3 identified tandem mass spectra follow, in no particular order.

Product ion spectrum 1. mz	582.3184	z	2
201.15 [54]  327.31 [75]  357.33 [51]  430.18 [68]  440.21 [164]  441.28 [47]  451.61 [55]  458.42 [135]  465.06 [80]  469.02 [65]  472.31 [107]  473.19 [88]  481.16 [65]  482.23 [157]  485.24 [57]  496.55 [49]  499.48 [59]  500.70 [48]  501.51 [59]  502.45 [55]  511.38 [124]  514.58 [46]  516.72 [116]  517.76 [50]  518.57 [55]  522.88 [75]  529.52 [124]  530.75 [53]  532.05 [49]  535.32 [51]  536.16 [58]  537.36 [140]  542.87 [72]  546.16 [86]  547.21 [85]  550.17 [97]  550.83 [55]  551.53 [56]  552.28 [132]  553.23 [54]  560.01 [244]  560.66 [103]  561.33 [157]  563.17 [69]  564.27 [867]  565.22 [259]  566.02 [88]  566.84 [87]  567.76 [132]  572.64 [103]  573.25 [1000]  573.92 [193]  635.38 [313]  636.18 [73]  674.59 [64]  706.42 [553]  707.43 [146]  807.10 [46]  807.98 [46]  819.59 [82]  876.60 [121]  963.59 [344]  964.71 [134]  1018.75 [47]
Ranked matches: {"SLSGLAYDPIK": "confident"}
Annotation: [(357.33, "y3 +PIK"), (472.31, "y4 +D"), (635.38, "y5 +Y"), (706.42, "y6 +A"), (819.59, "y7 +L"), (876.60, "y8 +G"), (963.59, "y9 +S"), (482.23, "y9²⁺"), (201.15, "b2 +SL"), (458.42, "b5 +SGL"), (327.31, "b4-H2O"), (511.38, "b6-H2O"), (573.25, "prec-H2O²⁺"), (707.43, "y6 iso1"), (964.71, "y9 iso1")]

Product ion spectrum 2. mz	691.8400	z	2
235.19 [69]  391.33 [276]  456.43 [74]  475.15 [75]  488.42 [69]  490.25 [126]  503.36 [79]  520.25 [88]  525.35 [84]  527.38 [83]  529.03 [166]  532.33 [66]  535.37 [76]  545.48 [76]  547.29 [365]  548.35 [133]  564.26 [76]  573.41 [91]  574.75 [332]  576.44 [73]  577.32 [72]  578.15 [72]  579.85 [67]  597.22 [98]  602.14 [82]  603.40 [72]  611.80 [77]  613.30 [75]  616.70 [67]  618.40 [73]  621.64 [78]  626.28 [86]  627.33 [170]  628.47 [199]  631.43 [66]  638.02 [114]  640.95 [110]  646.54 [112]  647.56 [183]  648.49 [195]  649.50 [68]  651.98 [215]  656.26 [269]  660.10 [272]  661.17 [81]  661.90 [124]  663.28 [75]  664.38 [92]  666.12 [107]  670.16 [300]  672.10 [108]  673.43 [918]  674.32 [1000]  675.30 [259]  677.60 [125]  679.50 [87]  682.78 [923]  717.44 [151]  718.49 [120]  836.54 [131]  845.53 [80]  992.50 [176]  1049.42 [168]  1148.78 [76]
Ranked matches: {"YAVGM[Oxidation]QGIGVSER": "confident"}
Annotation: [(490.25, "y4"), (547.29, "y5 +G"), (717.44, "y7 +GI"), (845.53, "y8 +Q"), (1049.42, "y10 +GM[Oxidation]"), (525.35, "y10²⁺"), (1148.78, "y11 +V"), (574.75, "y11²⁺"), (235.19, "b2 +YA"), (666.12, "b6"), (836.54, "b8 +GI"), (520.25, "b5-H2O"), (391.33, "y3 or b4"), (992.50, "y9 or b10"), (682.78, "prec-H2O²⁺"), (548.35, "y5 iso1")]

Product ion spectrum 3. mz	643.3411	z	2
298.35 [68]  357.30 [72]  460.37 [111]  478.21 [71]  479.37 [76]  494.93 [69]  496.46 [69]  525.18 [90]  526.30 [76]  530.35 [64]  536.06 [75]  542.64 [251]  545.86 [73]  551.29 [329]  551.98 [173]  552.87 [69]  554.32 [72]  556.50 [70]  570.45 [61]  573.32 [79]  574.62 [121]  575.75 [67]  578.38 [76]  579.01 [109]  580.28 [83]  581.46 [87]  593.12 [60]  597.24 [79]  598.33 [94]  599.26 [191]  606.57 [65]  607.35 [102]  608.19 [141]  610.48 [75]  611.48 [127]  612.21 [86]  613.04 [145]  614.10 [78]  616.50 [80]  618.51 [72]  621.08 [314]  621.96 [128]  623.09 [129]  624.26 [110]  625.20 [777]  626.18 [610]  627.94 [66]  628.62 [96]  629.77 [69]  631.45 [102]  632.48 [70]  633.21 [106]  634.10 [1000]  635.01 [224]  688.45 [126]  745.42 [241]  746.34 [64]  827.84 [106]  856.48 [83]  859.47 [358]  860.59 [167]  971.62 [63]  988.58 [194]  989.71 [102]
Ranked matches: {"LALENGDIDVAR": "confident"}
Annotation: [(460.37, "y4"), (573.32, "y5 +I"), (688.45, "y6 +D"), (745.42, "y7 +G"), (859.47, "y8 +N"), (988.58, "y9 +E"), (494.93, "y9²⁺"), (551.29, "y10²⁺ +L"), (298.35, "b3 +LAL"), (598.33, "b6 +ENG"), (971.62, "y9-NH3"), (581.46, "b6-NH3"), (570.45, "a6"), (634.10, "prec-H2O²⁺"), (746.34, "y7 iso1"), (860.59, "y8 iso1"), (989.71, "y9 iso1")]

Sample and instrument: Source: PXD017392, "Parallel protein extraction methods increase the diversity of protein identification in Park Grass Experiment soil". The study tests whether combining two parallel protein extraction methods, a heat/thaw/phenol/chloroform method and a surfactant-based method, increases the diversity of proteins identified from grassland soil with a well-sequenced metagenome. Soil from a control plot was extracted, and label-free LC-MS/MS was searched against a metagenome-derived database. Experimental condition: organism: uncultivated soil bacteria; material: soil (bacterial protein); setting: grassland soil, untreated control area, 5-10 cm depth. The protease used was trypsin. Measured on LTQ Orbitrap. Low-resolution MS/MS; allow 0.5 m/z on fragment masses.